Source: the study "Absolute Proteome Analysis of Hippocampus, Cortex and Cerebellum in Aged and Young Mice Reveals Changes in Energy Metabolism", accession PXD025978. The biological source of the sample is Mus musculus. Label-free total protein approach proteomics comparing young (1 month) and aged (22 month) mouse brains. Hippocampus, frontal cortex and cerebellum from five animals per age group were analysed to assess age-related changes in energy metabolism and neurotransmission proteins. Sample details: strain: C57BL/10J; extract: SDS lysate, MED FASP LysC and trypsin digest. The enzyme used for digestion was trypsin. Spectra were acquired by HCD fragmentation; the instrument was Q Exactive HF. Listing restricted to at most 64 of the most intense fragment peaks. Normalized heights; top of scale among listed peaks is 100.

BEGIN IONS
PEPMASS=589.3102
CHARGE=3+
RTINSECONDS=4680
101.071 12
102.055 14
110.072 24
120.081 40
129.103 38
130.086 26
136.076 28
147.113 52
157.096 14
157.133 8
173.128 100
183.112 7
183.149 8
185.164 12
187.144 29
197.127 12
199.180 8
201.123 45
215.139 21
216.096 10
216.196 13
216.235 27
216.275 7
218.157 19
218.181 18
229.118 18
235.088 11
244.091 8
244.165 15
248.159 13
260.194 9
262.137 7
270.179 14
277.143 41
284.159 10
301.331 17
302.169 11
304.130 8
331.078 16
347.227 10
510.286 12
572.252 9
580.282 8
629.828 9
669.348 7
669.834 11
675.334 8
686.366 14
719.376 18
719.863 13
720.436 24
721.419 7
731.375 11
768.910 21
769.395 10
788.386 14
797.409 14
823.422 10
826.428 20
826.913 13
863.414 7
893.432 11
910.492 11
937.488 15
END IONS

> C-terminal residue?
That is lysine (K).

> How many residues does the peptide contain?
16 amino acid residues.

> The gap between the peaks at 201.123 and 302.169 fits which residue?
The spacing comes out at 101.046. That corresponds to threonine (T), residue mass 101.048.

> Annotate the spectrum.
m/z 147.113: y1
m/z 248.159: y2
m/z 347.227: y3
m/z 510.286: y4
m/z 720.436: y6
m/z 823.422: y7
m/z 937.488: y8
m/z 201.123: b2
m/z 302.169: b3
m/z 129.103: y1-H2O
m/z 130.086: y1-NH3
m/z 183.112: b2-H2O
m/z 284.159: b3-H2O
m/z 173.128: a2
m/z 101.071: Q immonium
m/z 136.076: Y immonium

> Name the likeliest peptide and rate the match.
SITIANQTNCPLYVTK
Estimated probability: 99%

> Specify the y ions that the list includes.
y1, y2, y3, y4, y6, y7 and y8.

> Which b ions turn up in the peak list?
b2 and b3.